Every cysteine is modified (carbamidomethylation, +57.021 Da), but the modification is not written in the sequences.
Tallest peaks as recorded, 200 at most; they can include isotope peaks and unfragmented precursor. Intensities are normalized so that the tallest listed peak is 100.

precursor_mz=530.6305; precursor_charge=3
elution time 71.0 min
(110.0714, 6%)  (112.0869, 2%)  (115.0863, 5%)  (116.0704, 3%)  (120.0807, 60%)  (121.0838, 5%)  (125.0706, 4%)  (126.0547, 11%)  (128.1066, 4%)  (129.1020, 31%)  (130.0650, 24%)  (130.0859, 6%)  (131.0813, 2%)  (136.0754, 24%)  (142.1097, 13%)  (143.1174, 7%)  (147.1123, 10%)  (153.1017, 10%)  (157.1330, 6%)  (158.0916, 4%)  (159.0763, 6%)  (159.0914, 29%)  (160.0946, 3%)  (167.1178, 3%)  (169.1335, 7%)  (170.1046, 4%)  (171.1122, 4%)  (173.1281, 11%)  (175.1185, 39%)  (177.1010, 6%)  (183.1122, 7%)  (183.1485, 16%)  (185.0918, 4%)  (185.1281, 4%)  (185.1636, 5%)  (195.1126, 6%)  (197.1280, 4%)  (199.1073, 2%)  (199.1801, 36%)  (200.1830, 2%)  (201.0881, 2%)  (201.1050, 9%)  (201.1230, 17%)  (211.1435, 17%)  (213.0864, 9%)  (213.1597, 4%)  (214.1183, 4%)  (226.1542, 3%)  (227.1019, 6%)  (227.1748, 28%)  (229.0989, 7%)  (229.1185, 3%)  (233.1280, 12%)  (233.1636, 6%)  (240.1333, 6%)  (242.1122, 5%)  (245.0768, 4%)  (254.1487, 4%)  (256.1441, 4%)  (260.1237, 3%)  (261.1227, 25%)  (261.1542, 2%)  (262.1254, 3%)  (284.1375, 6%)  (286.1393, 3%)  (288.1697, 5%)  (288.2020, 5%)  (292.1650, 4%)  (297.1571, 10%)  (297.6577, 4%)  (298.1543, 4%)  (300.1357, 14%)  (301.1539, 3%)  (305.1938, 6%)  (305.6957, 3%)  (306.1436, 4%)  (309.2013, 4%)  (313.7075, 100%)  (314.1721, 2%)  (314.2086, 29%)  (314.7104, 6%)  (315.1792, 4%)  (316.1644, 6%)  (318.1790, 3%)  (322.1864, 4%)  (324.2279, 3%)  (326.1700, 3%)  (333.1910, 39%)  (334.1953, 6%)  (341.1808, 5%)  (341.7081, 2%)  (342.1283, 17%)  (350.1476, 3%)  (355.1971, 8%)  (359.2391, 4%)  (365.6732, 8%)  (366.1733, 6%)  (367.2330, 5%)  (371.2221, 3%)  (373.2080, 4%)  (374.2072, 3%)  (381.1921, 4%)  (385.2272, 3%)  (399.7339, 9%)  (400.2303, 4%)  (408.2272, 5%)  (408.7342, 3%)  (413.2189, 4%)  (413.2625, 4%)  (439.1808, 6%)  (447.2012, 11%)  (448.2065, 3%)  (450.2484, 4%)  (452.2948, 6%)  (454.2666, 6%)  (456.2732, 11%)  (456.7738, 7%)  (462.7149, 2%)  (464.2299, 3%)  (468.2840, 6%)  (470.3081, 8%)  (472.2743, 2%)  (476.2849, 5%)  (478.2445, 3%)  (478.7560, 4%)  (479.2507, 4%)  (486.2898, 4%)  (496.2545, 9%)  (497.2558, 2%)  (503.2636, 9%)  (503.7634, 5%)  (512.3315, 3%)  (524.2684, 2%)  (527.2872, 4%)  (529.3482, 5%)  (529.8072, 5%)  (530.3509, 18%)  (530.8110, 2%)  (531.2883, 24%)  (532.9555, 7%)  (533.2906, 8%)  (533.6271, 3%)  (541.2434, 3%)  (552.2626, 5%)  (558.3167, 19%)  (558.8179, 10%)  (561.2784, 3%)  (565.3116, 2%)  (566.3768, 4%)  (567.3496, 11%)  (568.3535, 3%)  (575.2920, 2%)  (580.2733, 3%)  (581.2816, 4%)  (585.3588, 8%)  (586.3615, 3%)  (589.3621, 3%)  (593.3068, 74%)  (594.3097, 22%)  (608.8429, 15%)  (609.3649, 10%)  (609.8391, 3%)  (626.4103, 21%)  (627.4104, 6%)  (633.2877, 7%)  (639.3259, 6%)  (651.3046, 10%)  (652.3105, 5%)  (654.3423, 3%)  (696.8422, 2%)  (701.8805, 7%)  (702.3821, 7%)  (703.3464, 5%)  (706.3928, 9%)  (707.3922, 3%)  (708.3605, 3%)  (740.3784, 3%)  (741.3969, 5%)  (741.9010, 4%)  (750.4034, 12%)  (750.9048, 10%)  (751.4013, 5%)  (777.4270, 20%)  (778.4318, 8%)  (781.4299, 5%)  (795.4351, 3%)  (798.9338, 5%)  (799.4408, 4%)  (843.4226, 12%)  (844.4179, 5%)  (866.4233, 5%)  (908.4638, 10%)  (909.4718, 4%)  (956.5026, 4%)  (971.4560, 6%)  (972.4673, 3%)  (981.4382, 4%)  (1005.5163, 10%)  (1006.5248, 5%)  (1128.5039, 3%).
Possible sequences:
1) ILVTGTPMALPYWK	very high
Modifications: none | Calculated monoisotopic mass: 1588.8687 Da | Explained intensity: 32% | Cleavages seen: 9 of 13 | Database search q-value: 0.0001 | Residues the ladder does not order: V3-T6
Fragment assignments: 593.31 y4+; 333.19 y2+; 199.18 a2+; 129.10 y1-H2O+; 314.21 int(LVT); 159.09 imm. W; 227.17 b2+; 136.08 imm. Y; 594.31 y4+ isotope; 777.43 y6+; 300.14 int(PMA); 567.35 b6-H2O+; 447.20 int(PYW); 147.11 y1+; 297.16 y4++; 908.46 y7+; 1005.52 y8+; 496.25 y3+; 503.26 y8++; 706.39 y5+; 778.43 y6+ isotope; 585.36 b6+; 316.16 y2-NH3+; 130.09 y1-NH3+; 334.20 y2+ isotope; 503.76 y8++ isotope; 1006.52 y8+ isotope; 242.11 int(TGT-H2O); 909.47 y7+ isotope; 413.22 int(PMAL); 297.66 y4++ isotope; 315.18 y2-H2O+; 160.09 imm. W isotope; 707.39 y5+ isotope; 478.24 y3-H2O+; 260.12 int(TGT); 795.44 b8-H2O+; 448.21 int(PYW) isotope; 568.35 b6-H2O+ isotope; 586.36 b6+ isotope; 374.21 int(LPY); 575.29 y4-H2O+; 497.26 y3+ isotope; 200.18 a2+ isotope

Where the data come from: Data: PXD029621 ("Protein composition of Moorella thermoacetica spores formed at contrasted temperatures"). This one is from Moorella thermoacetica ATCC 39073. Protease used: trypsin. Measured on Exactive Plus (HCD).